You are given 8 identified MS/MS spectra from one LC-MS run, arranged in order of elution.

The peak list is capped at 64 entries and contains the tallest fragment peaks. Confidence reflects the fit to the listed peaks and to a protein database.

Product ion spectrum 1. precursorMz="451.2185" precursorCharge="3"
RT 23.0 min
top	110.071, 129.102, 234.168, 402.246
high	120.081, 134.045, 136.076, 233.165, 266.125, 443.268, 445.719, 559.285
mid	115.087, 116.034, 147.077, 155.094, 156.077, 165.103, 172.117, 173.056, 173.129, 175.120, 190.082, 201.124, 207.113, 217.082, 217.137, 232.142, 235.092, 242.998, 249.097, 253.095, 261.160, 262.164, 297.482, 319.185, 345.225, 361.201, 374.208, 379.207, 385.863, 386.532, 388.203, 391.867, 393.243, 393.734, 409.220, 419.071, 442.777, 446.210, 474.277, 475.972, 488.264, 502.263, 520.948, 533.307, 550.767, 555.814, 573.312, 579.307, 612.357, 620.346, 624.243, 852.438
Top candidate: HQLKMHDLNTD (firm, 99%)
Monoisotopic mass: 1350.6350 Da
Share of listed intensity explained: 29%
Order not fixed by the main ion series: H1-Q2, K4-H6
Explained peaks: 134.045 = y1, 235.092 = y2, 266.125 = b2, 379.207 = b3, 388.203 = b6^2, 445.719 = b7^2, 502.263 = b8^2, 559.285 = b9^2, 116.034 = y1-H2O, 217.082 = y2-H2O, 249.097 = b2-NH3, 361.201 = b3-H2O, 620.346 = b5-H2O, 550.767 = b9-NH3^2, 110.071 = immonium H

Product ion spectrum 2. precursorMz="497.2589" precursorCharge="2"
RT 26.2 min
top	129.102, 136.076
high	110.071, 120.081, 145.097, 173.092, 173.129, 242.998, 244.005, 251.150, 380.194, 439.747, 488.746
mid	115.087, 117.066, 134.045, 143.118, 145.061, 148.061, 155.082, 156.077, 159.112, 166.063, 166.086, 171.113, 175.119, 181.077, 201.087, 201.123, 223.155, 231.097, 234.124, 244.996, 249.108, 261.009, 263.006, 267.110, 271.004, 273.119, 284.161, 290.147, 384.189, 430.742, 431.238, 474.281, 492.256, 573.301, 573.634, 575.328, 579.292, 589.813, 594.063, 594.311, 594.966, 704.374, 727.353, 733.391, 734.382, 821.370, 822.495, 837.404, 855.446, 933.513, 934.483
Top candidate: RGFLTERD (good, 90%)
Monoisotopic mass: 992.5039 Da
Share of listed intensity explained: 13%
Order not fixed by the main ion series: G2-L4
Explained peaks: 134.045 = y1, 290.147 = y2, 837.404 = y7, 474.281 = b4, 575.328 = b5, 704.374 = b6, 430.742 = b7^2, 273.119 = y2-NH3, 488.746 = p-NH3^2, 120.081 = immonium F

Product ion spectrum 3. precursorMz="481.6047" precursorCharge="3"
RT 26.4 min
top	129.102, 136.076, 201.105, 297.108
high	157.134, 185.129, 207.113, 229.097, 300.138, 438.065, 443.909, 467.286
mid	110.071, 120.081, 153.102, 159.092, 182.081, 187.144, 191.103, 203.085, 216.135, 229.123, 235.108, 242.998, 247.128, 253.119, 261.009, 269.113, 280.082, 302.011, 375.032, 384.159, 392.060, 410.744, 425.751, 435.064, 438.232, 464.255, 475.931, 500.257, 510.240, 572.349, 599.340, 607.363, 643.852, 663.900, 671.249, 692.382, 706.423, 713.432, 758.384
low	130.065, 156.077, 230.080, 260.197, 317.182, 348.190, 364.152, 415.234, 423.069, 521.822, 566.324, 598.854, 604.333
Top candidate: RHSEARFIARSL (good, 90%)
Monoisotopic mass: 1441.7902 Da
Share of listed intensity explained: 9%
Order not fixed by the main ion series: H2-S3, A5-R6, F7-L12
Explained peaks: 706.423 = y6, 467.286 = y8^2, 643.852 = y11^2, 191.103 = b3^2, 510.240 = b4, 475.931 = p-NH3^3, 110.071 = immonium H, 120.081 = immonium F

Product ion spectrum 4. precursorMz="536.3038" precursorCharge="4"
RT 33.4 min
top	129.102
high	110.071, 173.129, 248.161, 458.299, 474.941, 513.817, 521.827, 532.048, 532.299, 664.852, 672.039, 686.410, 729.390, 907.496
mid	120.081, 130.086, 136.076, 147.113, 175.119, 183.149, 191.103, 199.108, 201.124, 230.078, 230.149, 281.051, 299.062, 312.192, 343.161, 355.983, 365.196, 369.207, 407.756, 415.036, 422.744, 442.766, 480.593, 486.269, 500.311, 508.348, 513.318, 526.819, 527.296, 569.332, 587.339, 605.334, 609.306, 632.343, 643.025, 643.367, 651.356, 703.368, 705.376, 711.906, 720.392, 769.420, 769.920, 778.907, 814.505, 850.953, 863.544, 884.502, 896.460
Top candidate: KSILYDERSVHKVEPITK (firm, 99%)
Monoisotopic mass: 2141.1845 Da
Share of listed intensity explained: 61%
Order not fixed by the main ion series: E7-R8, S9-H11, P15-I16
Explained peaks: 147.113 = y1, 248.161 = y2, 458.299 = y4, 587.339 = y5, 686.410 = y6, 814.505 = y7, 407.756 = y7^2, 569.332 = y10^2, 711.906 = y12^2, 474.941 = y12^3, 769.420 = y13^2, 850.953 = y14^2, 907.496 = y15^2, 605.334 = y15^3, 643.025 = y16^3, 672.039 = y17^3, 720.392 = b6, 664.852 = b11^2, 486.269 = b12^3, 129.102 = y1-H2O, 130.086 = y1-NH3, 230.149 = y2-H2O, 199.108 = b2-NH3, 312.192 = b3-NH3, 703.368 = b6-NH3, 769.920 = b13-NH3^2, 532.048 = p-NH3^4, 173.129 = int(SI-CO), 201.124 = int(SI), 110.071 = immonium H, 136.076 = immonium Y, 532.299 = p-NH3^4+i

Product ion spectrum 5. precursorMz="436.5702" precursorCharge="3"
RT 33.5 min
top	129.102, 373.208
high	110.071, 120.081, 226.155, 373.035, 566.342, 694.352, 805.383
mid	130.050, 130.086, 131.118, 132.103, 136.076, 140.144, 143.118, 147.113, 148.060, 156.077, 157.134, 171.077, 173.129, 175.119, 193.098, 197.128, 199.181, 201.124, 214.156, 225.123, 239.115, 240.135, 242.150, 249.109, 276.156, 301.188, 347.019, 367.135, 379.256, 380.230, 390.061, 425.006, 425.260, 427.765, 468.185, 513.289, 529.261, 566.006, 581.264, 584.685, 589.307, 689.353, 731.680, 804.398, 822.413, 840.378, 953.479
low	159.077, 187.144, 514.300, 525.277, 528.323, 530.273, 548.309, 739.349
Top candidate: IQLLTHNDPKE (firm, 99%)
Monoisotopic mass: 1306.6881 Da
Share of listed intensity explained: 26%
Order not fixed by the main ion series: I1-Q2, H6-D8
Explained peaks: 148.060 = y1, 276.156 = y2, 373.208 = y3, 739.349 = y6, 840.378 = y7, 953.479 = y8, 242.150 = b2, 130.050 = y1-H2O, 525.277 = y9-NH3^2, 589.307 = y10-NH3^2, 225.123 = b2-NH3, 214.156 = a2, 367.135 = int(HND), 468.185 = int(THND), 110.071 = immonium H

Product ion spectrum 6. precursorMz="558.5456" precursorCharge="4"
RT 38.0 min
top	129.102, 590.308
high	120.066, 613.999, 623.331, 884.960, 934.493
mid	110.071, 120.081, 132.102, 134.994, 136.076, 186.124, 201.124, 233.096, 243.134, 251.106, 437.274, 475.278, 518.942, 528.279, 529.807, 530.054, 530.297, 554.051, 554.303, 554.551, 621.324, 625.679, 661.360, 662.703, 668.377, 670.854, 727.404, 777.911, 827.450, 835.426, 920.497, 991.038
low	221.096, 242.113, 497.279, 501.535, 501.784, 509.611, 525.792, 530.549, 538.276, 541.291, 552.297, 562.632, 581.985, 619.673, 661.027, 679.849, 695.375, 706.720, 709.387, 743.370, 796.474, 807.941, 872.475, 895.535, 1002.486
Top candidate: VGKQDPKRHLEEHVDVLMT (good, 90%)
Monoisotopic mass: 2230.1528 Da
Share of listed intensity explained: 56%
Order not fixed by the main ion series: V1-D5, P6-E12
Explained peaks: 120.066 = y1, 251.106 = y2, 528.279 = b5, 709.387 = b12^2, 777.911 = b13^2, 518.942 = b13^3, 827.450 = b14^2, 884.960 = b15^2, 590.308 = b15^3, 934.493 = b16^2, 623.331 = b16^3, 991.038 = b17^2, 661.027 = b17^3, 233.096 = y2-H2O, 129.102 = a2, 186.124 = int(GK), 243.134 = int(LE), 110.071 = immonium H, 661.360 = b17^3+i

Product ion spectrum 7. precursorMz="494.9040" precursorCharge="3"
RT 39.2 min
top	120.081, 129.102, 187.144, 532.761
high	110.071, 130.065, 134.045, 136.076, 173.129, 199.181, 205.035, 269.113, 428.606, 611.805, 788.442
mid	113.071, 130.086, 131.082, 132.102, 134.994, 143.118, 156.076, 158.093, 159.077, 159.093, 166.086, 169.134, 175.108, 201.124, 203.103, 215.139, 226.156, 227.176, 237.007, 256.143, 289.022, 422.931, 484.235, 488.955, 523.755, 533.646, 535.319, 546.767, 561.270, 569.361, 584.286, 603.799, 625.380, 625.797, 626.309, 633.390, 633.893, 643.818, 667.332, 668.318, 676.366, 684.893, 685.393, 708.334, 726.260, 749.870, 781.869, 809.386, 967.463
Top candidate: SALGSHREEPWVD (good, 90%)
Monoisotopic mass: 1481.6899 Da
Share of listed intensity explained: 19%
Order not fixed by the main ion series: S1-A2, L3-E9
Explained peaks: 134.045 = y1, 159.077 = b2, 967.463 = b9, 484.235 = b9^2, 532.761 = b10^2, 625.797 = b11^2, 523.755 = b10-H2O^2, 131.082 = a2, 110.071 = immonium H, 159.093 = immonium W

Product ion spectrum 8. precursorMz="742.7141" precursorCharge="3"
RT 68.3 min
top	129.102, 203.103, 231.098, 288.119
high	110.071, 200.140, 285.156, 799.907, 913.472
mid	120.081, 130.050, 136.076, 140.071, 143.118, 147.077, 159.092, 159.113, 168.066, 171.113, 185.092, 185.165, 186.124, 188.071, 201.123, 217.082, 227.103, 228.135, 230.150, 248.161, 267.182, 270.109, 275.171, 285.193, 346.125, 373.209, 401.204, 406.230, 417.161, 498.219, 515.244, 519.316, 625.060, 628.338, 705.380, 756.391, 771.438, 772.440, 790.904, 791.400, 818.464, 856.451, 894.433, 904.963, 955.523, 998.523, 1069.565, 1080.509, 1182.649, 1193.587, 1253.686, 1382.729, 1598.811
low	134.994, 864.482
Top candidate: TEGINISEEALNHLGEIGTKT (firm, 99%)
Monoisotopic mass: 2225.1176 Da
Share of listed intensity explained: 68%
Order not fixed by the main ion series: T1-E2, G15-E16, G18-T19, K20-T21
Explained peaks: 248.161 = y2, 406.230 = y4, 519.316 = y5, 705.380 = y7, 818.464 = y8, 955.523 = y9, 1069.565 = y10, 1182.649 = y11, 1253.686 = y12, 1382.729 = y13, 756.391 = y14^2, 1598.811 = y15, 799.907 = y15^2, 856.451 = y16^2, 913.472 = y17^2, 998.523 = y19^2, 231.098 = b2, 288.119 = b3, 401.204 = b4, 515.244 = b5, 628.338 = b6, 230.150 = y2-H2O, 790.904 = y15-H2O^2, 791.400 = y15-NH3^2, 904.963 = y17-NH3^2, 270.109 = b3-H2O, 498.219 = b5-NH3, 203.103 = a2, 373.209 = a4, 143.118 = int(GI-CO), 171.113 = int(GI), 200.140 = int(IN-CO), 201.123 = int(IS), 217.082 = int(SE), 228.135 = int(IN), 285.156 = int(GIN), 346.125 = int(SEE), 417.161 = int(SEEA), 110.071 = immonium H

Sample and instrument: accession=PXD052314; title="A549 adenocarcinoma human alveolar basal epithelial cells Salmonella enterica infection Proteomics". The study's record names Escherichia coli and Homo sapiens. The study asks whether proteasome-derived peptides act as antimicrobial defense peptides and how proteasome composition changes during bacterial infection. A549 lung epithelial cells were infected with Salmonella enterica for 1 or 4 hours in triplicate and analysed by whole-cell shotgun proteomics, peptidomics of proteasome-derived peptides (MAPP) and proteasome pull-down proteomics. Sample conditions: strain: A549; material: cells. Protease digestion: not performed. Data were collected with HCD fragmentation on Orbitrap Exploris 480.